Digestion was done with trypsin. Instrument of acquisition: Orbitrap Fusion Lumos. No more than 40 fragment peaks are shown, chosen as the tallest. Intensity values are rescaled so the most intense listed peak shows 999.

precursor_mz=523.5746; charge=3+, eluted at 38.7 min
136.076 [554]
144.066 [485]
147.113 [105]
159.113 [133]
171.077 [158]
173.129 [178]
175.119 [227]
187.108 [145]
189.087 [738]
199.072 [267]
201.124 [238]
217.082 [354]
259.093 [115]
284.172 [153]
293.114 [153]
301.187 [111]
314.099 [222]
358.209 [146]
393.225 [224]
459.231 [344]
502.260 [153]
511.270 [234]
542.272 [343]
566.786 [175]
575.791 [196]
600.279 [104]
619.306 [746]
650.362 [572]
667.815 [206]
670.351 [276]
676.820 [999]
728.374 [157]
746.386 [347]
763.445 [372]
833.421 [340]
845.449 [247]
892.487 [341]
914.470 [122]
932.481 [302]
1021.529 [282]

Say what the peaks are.
676.820	y11++
619.306	y10++
189.087	a2
650.362	y5
763.445	y6
217.082	b2
892.487	y7
1021.529	y8
199.072	b2-H2O
511.270	y8++
175.119	y1
393.225	y3
314.099	b3-H2O
667.815	y11-H2O++
575.791	y9++
566.786	y9-H2O++
502.260	y8-H2O++
259.093	internal EE

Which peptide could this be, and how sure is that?
DTDSEEEIKEAFR 0.99

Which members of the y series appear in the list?
y1, y3, y5, y6, y7, y8, y9, y10 and y11.

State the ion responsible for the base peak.
For m/z 676.820, the assignment is y11++: the last 11 residues (DSEEEIKEAFR), charge 2+.

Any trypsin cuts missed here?
1 (after K9).